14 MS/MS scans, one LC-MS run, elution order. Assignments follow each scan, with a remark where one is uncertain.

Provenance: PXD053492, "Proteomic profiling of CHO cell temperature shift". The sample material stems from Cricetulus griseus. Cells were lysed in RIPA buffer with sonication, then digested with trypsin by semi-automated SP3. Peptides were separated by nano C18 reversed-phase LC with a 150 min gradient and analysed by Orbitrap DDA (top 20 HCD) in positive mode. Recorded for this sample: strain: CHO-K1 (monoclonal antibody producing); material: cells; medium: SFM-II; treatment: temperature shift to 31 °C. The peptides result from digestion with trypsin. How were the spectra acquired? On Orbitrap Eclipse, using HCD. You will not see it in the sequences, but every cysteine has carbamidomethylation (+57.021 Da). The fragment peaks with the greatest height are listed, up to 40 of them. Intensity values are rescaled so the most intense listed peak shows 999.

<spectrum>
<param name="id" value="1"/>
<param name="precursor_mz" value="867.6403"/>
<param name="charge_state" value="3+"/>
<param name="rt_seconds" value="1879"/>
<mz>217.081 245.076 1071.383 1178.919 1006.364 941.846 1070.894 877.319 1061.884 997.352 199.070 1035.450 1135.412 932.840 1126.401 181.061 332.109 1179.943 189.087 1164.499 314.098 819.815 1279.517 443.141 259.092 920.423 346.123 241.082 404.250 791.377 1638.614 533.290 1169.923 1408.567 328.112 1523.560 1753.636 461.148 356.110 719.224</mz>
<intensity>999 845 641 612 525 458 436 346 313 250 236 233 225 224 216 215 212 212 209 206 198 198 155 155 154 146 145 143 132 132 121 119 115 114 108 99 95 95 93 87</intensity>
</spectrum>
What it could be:
* DESEEEEDDDEDEDEEEEKEK, probability 99%
PTMs: none
Theoretical neutral mass: 2599.9053 Da
Matched intensity: 84%
Cleavages seen: 16 of 20
Annotation:
y3	404.250
y4	533.290
y6	791.377
y7	920.423
y8	1035.450
y9	1164.499
y10	1279.517
y11	1408.567
y12	1523.560
y13	1638.614
y13²⁺	819.815
y14	1753.636
y14²⁺	877.319
y15²⁺	941.846
y16²⁺	1006.364
y17²⁺	1070.894
y18²⁺	1135.412
y19²⁺	1178.919
b2	245.076
b3	332.109
b4	461.148
b6	719.224
y15-H2O²⁺	932.840
y16-H2O²⁺	997.352
y17-H2O²⁺	1061.884
y18-H2O²⁺	1126.401
y19-H2O²⁺	1169.923
b3-H2O	314.098
b4-H2O	443.141
a2	217.081
int(EE-H2O)	241.082
int(EE)	259.092
int(ESE-H2O)	328.112
int(ESE)	346.123

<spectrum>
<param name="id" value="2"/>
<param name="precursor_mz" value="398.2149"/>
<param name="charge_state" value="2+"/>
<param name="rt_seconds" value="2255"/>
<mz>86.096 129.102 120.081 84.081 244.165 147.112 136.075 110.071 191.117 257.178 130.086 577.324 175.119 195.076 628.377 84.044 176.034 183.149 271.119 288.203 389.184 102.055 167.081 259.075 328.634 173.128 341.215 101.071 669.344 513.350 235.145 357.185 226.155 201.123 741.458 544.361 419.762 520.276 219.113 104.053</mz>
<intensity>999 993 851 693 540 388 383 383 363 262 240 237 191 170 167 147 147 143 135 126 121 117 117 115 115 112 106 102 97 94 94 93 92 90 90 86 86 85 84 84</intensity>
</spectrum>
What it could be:
* AFESTLK, probability 60%
Annotation:
y1	147.112
y5	577.324
b2	219.113
y1-H2O	129.102
y1-NH3	130.086
a2	191.117
imm E-H2O	84.044
imm K-NH3	84.081
imm L/I	86.096
imm E	102.055
imm F	120.081

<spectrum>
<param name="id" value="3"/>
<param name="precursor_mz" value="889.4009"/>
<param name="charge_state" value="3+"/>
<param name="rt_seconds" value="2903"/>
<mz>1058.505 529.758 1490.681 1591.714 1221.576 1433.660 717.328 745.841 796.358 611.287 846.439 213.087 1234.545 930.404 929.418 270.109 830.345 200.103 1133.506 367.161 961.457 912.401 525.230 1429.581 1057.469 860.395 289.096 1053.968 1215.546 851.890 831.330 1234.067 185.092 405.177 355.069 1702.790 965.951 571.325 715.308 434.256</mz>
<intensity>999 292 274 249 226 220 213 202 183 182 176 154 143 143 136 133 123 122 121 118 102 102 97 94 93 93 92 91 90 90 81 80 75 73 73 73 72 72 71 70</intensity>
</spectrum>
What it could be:
* QATTSACQVQTGPDYPDTSSHSSLK, probability 99%
PTMs: only the fixed ones
Theoretical neutral mass: 2665.1926 Da
Matched intensity: 83%
Cleavages seen: 12 of 24
Annotation:
y4	434.256
y5	571.325
y8	846.439
y9	961.457
y10	1058.505
y10²⁺	529.758
y11	1221.576
y11²⁺	611.287
y13	1433.660
y13²⁺	717.328
y14	1490.681
y14²⁺	745.841
y15	1591.714
y15²⁺	796.358
y16²⁺	860.395
y19²⁺	1053.968
y23²⁺	1234.067
b2	200.103
y16-NH3²⁺	851.890
b8-H2O	830.345
b8-NH3	831.330
b9-H2O	929.418
b9-NH3	930.404
b10-H2O	1057.469
b12-H2O	1215.546
int(PD-CO)	185.092
int(PD)	213.087
int(GPD)	270.109
int(CQ)	289.096

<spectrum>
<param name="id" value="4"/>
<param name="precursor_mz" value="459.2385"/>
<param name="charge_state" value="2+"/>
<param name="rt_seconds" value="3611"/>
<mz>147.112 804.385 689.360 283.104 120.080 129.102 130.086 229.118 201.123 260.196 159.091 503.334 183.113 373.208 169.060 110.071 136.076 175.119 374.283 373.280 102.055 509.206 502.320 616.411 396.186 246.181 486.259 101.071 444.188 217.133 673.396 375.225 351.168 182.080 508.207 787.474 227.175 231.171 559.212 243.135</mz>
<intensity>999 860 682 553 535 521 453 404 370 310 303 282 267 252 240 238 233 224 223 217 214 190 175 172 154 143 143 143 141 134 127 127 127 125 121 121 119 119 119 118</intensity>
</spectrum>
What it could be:
* LDWQEVK, probability 98%
PTMs: none
Theoretical neutral mass: 916.4654 Da
Matched intensity: 51%
Cleavages seen: 5 of 6
Annotation:
y1	147.112
y2	246.181
y3	375.225
y5	689.360
y6	804.385
b2	229.118
y1-H2O	129.102
y1-NH3	130.086
y4-NH3	486.259
a2	201.123
int(WQE)	444.188
int(DWQE)	559.212
imm Q	101.071
imm E	102.055
imm W	159.091

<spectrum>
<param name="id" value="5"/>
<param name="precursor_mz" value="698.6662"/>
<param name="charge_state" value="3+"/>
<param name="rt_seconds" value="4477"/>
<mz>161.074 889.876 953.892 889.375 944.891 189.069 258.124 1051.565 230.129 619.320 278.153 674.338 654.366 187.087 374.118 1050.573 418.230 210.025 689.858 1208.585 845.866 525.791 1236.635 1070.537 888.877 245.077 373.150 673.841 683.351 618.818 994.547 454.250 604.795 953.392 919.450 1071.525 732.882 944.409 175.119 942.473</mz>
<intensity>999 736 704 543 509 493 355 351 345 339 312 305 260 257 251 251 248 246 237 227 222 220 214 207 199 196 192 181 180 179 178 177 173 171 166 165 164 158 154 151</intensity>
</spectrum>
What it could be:
* AWDEEVQGEGPELSLHAAR, probability 90%
PTMs: none
Theoretical neutral mass: 2092.9814 Da
Matched intensity: 27%
Cleavages seen: 7 of 18
Annotation:
y1	175.119
y4	454.250
y6	654.366
y10	1050.573
y10²⁺	525.791
y12	1236.635
y12²⁺	618.818
b2	258.124
b3	373.150
y13-H2O²⁺	673.841
y13-NH3²⁺	674.338
a2	230.129
int(DEE)	374.118

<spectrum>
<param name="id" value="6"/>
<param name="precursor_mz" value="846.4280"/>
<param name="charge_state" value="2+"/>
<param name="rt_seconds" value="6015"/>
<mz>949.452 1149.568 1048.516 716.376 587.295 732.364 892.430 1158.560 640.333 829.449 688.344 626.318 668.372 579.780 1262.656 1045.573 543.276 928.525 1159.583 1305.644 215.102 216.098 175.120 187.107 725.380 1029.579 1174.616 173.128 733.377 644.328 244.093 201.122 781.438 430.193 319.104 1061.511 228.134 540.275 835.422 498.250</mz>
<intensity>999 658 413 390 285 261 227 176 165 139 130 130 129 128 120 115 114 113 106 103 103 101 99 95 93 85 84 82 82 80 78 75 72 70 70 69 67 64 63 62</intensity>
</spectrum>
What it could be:
* DVTNLTVGGFTPMSPR, probability 90%
PTMs: none
Theoretical neutral mass: 1690.8349 Da
Matched intensity: 62%
Cleavages seen: 10 of 15
Annotation:
y1	175.120
y5	587.295
y6	688.344
y7	835.422
y8	892.430
y9	949.452
y10	1048.516
y11	1149.568
y12	1262.656
b2	215.102
b4	430.193
b5	543.276
b6	644.328
b6-H2O	626.318
b7-H2O	725.380
a2	187.107
int(VT-CO)	173.128
int(VT)	201.122
int(TN)	216.098
int(NL)	228.134
Apparently also in the isolation window: GAEEM[+15.9949]ETVIPVDVMR, 2+, precursor 846.40. Ions: y6 716.376, y8 928.525, y9 1029.579, y11 1305.644

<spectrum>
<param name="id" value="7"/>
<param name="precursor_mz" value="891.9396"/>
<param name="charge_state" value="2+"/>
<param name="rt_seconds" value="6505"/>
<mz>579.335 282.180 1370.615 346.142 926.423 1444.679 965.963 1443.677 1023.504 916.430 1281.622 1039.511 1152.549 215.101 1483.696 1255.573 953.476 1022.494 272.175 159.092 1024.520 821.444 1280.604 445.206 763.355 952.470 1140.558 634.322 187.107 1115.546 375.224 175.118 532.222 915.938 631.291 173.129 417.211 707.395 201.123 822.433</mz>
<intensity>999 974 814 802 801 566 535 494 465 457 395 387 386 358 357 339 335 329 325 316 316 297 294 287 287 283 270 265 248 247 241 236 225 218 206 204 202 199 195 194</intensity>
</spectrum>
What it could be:
* VSLLDDTIYECVVEK, probability 99%
PTMs: only the fixed ones
Theoretical neutral mass: 1781.8757 Da
Matched intensity: 35%
Cleavages seen: 10 of 14
Annotation:
y3	375.224
y5	634.322
y6	763.355
y7	926.423
y8	1039.511
y9	1140.558
y10	1255.573
y11	1370.615
y12	1483.696
b2	187.107
y8-NH3	1022.494
b3-H2O	282.180

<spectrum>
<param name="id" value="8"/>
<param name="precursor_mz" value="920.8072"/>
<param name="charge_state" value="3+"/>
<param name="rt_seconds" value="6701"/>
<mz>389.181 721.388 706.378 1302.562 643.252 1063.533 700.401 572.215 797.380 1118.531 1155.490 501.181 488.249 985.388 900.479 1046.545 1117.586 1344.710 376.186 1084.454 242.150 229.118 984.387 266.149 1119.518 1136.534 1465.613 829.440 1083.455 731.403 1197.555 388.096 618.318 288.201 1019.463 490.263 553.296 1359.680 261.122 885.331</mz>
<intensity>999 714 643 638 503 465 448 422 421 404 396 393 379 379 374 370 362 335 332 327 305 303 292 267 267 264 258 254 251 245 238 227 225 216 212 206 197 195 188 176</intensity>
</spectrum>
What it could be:
* VTSPPAPQEPLDSPPALYAEPLDSLR, probability 90%
PTMs: none
Theoretical neutral mass: 2759.4018 Da
Matched intensity: 27%
Cleavages seen: 10 of 25
Annotation:
y2	288.201
y4	490.263
y6	700.401
y7	829.440
y8	900.479
y9	1063.533
y12	1344.710
y13²⁺	721.388
b6	553.296
b11	1117.586
int(PPA)	266.149
Apparently also in the isolation window: LQMEAGLCEEQLNQADSLLQSDIR, 3+, precursor 921.11. Ions: b2 242.150, y5 618.318, y6 731.403, y9 1046.545, y12 1359.680

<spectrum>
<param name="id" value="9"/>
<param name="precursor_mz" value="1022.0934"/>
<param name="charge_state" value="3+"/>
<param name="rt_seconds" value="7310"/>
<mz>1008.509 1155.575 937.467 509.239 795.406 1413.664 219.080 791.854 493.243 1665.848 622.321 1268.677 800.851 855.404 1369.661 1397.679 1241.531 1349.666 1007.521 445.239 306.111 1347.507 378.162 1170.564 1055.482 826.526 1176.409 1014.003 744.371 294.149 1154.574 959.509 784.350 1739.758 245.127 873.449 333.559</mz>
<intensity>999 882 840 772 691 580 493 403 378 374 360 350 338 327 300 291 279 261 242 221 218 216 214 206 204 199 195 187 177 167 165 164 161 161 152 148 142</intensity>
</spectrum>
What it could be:
* M[+15.9949]ASPDGYDCYFDNVGGEFSNTVISQM[+15.9949]K, probability 90%
PTMs: oxidation on M1 and oxidation on M26
Theoretical neutral mass: 3063.2572 Da
Matched intensity: 29%
Cleavages seen: 8 of 26
Annotation:
y2	294.149
y4	509.239
y5	622.321
y10	1170.564
y13	1413.664
b2	219.080
b3	306.111
b10	1176.409
y4-CH4SO	445.239
y9-CH4SO	959.509
y13-CH4SO	1349.666

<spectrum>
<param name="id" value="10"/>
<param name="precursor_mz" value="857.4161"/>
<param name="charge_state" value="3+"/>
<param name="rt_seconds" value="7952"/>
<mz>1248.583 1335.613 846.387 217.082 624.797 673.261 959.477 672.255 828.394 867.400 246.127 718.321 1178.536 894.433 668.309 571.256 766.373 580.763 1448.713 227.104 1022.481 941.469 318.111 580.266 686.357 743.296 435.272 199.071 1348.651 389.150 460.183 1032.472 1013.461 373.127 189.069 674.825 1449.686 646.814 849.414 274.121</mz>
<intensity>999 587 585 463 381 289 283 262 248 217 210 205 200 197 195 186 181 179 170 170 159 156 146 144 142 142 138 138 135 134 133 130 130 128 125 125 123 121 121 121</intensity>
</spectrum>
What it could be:
* CLDAVSSLLYLSPEQQTDDFLR, probability 99%
PTMs: only the fixed ones
Theoretical neutral mass: 2569.2370 Da
Matched intensity: 63%
Cleavages seen: 12 of 21
Annotation:
y3	435.272
y6	766.373
y7	894.433
y8	1022.481
y10	1248.583
y10²⁺	624.797
y11	1335.613
y11²⁺	668.309
y12	1448.713
b2	274.121
b3	389.150
b4	460.183
b8	846.387
b9	959.477
b8-H2O	828.394
b9-H2O	941.469
a2	246.127
int(TD-H2O)	199.071
int(TD)	217.082
int(PE)	227.104

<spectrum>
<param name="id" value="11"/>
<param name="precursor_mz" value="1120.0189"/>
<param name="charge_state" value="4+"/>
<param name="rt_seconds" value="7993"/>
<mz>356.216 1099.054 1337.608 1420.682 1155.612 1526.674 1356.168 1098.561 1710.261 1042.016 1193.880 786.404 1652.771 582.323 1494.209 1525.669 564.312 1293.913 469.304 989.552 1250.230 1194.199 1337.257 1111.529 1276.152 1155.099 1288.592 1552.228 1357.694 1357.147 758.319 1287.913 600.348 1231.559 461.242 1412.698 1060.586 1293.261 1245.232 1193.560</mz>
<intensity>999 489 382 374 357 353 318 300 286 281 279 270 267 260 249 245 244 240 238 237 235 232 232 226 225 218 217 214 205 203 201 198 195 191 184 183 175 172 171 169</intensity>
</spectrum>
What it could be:
* LLEIMEGLCDSNDFECNQLLEQHEEQLEAWWQTLKK, probability 90%
PTMs: only the fixed ones
Theoretical neutral mass: 4476.0712 Da
Matched intensity: 50%
Cleavages seen: 15 of 35
Annotation:
y7	989.552
y8	1060.586
y16²⁺	1042.016
y17²⁺	1098.561
y18²⁺	1155.099
y20²⁺	1276.152
y21²⁺	1356.168
y22²⁺	1420.682
y23²⁺	1494.209
y28³⁺	1193.560
y30³⁺	1250.230
y31³⁺	1293.261
b3	356.216
b4	469.304
b5	600.348
b7	786.404
b5-H2O	582.323
y17²⁺ 13C	1099.054

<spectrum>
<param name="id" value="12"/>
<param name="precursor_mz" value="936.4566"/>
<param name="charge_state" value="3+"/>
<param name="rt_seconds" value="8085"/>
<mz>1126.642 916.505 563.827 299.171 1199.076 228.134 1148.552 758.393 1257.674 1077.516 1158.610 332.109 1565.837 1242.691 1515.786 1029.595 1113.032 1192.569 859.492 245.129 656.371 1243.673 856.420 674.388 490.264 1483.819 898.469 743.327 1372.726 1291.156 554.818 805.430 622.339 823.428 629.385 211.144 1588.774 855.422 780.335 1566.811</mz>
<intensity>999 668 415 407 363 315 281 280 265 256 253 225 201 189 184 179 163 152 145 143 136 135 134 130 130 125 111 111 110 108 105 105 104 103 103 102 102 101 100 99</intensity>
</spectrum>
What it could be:
* FSEPFYTYAISEDMPIGTEIDLIR, probability 90%
PTMs: none
Theoretical neutral mass: 2806.3411 Da
Matched intensity: 39%
Cleavages seen: 7 of 23
Annotation:
y7	859.492
y8	916.505
y9	1029.595
y10	1126.642
y10²⁺	563.827
y11	1257.674
y12	1372.726
y14	1588.774
y10-H2O²⁺	554.818
int(SED)	332.109

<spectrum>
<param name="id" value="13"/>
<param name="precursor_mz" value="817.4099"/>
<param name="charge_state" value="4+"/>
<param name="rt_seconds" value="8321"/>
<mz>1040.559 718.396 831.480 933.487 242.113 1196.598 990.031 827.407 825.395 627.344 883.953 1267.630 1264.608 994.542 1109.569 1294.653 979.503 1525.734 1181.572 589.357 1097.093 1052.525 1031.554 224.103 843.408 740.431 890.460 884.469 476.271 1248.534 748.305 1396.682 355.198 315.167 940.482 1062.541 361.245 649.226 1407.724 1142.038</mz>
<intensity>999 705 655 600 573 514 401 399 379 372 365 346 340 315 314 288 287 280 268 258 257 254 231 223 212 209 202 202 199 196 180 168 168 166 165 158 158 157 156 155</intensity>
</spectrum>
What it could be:
* ALQSNILPFCDEVMQLLLENLGNENVHR, probability 90%
PTMs: only the fixed ones
Theoretical neutral mass: 3265.6224 Da
Matched intensity: 18%
Cleavages seen: 9 of 27
Annotation:
y7	825.395
y9	1052.525
y10	1181.572
y11	1294.653
y12	1407.724
y15²⁺	890.460
y19²⁺	1142.038
b6	627.344
b7	740.431
Apparently also in the isolation window: GTTITLVLKEEASDYLELDTIK, 3+, precursor 818.11. Ions: y3 361.245, y4 476.271, y5 589.357, y6 718.396, y7 831.480, y8 994.542, y9 1109.569, y10 1196.598, y12 1396.682

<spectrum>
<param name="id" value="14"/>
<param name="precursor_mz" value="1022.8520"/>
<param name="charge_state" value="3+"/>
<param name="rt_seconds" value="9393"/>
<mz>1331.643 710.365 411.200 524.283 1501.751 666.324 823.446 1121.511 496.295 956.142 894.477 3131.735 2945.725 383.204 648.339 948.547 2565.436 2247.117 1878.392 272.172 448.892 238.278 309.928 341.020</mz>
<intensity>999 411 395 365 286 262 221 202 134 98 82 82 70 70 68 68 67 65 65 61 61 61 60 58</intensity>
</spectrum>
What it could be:
* [-17.0265]-QLWLWLAEAEQTLGLPITDEQIQEMK, probability 90%
PTMs: cyclisation to pyroglutamate on the N-terminus
Theoretical neutral mass: 3065.5420 Da
Matched intensity: 78%
Cleavages seen: 9 of 25
Annotation:
y5	648.339
y9	1121.511
y11	1331.643
y11²⁺	666.324
y13	1501.751
b3	411.200
b4	524.283
b5	710.365
b6	823.446
b7	894.477
a3	383.204